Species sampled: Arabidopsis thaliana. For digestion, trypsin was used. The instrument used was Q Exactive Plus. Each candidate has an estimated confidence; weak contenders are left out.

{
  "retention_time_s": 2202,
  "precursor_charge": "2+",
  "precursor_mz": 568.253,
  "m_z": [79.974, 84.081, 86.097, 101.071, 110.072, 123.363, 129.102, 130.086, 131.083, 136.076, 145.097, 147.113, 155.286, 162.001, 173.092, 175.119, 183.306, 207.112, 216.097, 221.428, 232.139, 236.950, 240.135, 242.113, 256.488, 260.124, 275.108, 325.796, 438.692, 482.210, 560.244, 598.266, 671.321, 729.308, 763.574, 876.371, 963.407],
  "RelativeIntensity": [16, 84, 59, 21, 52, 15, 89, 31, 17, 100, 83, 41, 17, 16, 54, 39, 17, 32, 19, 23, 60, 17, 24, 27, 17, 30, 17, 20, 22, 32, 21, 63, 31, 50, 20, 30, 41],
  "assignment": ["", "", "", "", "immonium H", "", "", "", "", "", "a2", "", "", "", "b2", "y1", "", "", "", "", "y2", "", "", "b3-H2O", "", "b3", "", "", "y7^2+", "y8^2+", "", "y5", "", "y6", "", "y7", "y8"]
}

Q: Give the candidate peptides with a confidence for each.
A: TASFMHNDGR
Match probability: 0.99